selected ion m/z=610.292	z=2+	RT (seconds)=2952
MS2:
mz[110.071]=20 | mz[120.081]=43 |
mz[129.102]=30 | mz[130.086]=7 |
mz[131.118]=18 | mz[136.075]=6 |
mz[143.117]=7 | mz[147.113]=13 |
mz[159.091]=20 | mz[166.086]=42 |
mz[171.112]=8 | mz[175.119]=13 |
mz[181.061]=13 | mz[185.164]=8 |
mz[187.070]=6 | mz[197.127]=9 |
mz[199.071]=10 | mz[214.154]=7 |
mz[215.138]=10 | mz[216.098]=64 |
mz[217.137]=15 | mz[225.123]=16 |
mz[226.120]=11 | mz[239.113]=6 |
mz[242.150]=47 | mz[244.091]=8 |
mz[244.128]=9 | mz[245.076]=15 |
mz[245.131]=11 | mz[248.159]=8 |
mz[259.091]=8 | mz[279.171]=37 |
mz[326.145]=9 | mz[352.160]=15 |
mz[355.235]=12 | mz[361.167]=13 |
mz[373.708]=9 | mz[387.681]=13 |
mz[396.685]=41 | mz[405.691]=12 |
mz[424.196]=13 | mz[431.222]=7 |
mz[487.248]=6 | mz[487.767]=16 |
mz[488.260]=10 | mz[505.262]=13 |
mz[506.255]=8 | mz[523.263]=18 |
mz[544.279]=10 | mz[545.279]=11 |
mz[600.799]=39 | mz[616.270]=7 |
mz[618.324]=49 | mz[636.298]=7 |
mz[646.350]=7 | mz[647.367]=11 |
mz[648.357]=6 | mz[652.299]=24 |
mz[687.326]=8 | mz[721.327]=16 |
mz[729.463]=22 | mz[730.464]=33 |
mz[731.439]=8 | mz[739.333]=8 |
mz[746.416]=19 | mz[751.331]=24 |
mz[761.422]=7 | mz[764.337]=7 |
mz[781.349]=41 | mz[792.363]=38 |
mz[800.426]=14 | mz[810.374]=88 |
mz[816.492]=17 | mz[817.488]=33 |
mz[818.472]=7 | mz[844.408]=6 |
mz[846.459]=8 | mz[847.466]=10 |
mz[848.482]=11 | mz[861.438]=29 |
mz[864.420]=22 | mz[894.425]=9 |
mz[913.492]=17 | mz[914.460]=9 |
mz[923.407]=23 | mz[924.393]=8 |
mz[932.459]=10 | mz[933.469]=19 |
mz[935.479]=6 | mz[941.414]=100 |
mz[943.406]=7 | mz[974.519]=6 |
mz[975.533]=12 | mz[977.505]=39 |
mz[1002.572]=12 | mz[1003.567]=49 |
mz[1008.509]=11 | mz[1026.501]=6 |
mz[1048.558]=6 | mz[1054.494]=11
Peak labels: y1 +F 166.086 | y2 +L 279.171 | y8 894.425 | b2 +TH 239.113 | b3 +S 326.145 | b6 +PQT 652.299 | b7 +S 739.333 | b8 +A 810.374 | b8++ 405.691 | b9 +M 941.414 | b10 +L 1054.494 | b7-H2O 721.327 | b7-H2O++ 361.167 | b8-H2O 792.363 | b8-H2O++ 396.685 | b9-H2O 923.407 | b9-NH3 924.393 | a10 1026.501 | int. PQTSAM 616.270 | imm(H) 110.071 | imm(F) 120.081
Best hit: THSPQTSAMLF
Confidence in the match: 99%
Chemical formula: C53H82N14O17S | Neutral mass: 1218.569 Da | Termini: one end was not made by the enzyme | Stretches of unproven order: T1-H2, P4-T6

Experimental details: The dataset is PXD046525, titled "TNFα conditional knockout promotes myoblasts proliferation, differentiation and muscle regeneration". Origin (species): Mus musculus. The sample: material: primary myoblasts; genotype: floxed control (Tnf flox); time: 2 days differentiation; extract: cytoplasmic protein fraction. Enzyme: trypsin. MS/MS on Orbitrap Exploris 480, fragmentation by HCD.